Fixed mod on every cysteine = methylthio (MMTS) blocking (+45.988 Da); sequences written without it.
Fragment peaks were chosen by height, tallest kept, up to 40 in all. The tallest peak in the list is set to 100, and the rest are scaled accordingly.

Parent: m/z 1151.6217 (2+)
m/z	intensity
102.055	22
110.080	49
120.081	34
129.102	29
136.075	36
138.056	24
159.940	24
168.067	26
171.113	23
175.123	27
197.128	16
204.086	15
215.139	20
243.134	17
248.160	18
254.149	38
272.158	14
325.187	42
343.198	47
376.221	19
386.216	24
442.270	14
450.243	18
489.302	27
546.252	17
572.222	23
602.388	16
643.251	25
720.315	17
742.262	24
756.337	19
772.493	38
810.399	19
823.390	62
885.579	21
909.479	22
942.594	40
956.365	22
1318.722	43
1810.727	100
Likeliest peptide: GITAVSNNAGVDNFGLGLLLQTK 99%
Modifications: none | Elemental formula: C101H168N28O33 | Theoretical neutral mass: 2301.2329 Da | Precursor mass error: -1.7 ppm | Share of listed intensity explained: 46% | Bonds covered: 12 of 22 | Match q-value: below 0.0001 | Precursor neutral mass: 2301.229 Da | Stretches of unproven order: G1-I2, S6-V11, D12-F14, G17-L18, T22-K23
Fragment assignments: 343.198 b4, 1318.722 y12, 325.187 b4-H2O, 942.594 y9, 254.149 b3-H2O, 772.493 y7, 120.081 imm(F), 129.102 y1-H2O, 489.302 y4, 171.113 b2, 885.579 y8, 215.139 int IT, 376.221 y3, 810.399 b9-H2O, 248.160 y2, 602.388 y5, 197.128 int IT-H2O, 442.270 b5, 272.158 b3

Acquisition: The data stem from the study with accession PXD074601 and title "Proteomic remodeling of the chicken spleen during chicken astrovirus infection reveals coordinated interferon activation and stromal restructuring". This one is from Gallus gallus. Sample conditions: strain: specific-pathogen-free White Leghorn; material: spleen; time: 4 days post-infection. enzyme=trypsin. Measurements were performed with Q Exactive as the instrument.